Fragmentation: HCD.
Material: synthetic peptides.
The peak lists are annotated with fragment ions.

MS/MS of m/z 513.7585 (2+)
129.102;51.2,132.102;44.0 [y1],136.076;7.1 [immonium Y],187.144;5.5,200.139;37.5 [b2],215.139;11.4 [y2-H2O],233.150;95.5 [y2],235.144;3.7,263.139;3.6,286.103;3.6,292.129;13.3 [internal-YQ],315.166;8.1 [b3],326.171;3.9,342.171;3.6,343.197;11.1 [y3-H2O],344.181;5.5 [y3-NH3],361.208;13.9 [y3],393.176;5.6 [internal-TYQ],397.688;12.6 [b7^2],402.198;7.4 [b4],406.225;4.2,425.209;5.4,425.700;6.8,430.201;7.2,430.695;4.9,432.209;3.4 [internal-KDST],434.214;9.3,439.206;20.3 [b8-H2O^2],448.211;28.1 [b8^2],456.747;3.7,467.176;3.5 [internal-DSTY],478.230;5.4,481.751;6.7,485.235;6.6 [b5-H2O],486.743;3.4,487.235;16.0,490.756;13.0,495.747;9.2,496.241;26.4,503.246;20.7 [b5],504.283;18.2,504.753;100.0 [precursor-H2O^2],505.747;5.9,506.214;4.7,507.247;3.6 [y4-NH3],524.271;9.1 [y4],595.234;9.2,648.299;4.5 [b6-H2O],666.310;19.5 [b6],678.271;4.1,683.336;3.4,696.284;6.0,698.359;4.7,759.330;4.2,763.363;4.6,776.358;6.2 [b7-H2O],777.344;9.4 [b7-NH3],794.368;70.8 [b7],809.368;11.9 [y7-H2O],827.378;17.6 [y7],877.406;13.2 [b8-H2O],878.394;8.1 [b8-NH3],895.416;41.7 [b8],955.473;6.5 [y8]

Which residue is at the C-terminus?
L/I, that is, leucine or isoleucine.

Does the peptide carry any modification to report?
Modifications to report: none.

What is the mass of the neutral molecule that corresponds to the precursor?
1025.502 Da; that is (m/z − 1.00728) times 2.

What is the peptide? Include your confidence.
AKDSTYQTL, 99%